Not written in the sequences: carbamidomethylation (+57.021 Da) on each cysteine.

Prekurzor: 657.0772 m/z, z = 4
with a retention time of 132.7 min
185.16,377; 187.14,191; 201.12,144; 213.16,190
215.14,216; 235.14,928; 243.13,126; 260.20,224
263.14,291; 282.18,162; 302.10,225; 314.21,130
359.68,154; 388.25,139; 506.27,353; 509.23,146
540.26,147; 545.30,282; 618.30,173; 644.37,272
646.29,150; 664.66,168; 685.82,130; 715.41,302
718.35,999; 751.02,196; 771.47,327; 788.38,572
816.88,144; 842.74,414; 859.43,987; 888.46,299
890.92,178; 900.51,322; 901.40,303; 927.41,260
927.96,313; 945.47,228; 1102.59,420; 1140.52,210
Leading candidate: VYLEEHHPDRVQEFMAGAQGALK - good
Molecular formula: C116H177N33O35S; Calculated monoisotopic mass: 2624.2806 Da; Mass error: -0.3 ppm; Share of listed intensity explained: 46%; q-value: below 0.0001; Taxon: Sparus aurata; Precursor neutral mass: 2624.280 Da
Identified fragments:
215.14 → int LE-CO
235.14 → a2
243.13 → int LE
260.20 → y2
263.14 → b2
314.21 → y3-NH3
388.25 → y4
509.23 → int LEEH
644.37 → y7
664.66 → y18^3
715.41 → y8
788.38 → y21^3
816.88 → b13^2
842.74 → y22^3
859.43 → y16^2
927.96 → y17^2

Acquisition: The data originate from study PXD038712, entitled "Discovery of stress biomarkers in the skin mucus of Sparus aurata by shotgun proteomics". This sample is of Sparus aurata origin. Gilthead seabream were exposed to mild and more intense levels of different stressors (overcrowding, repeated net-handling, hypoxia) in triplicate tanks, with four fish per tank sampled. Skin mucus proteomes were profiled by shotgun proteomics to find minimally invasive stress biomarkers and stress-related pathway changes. Sample details: material: skin mucus; treatment: repeated net-handling. Proteins were cut into peptides with trypsin. Instrument | Q Exactive.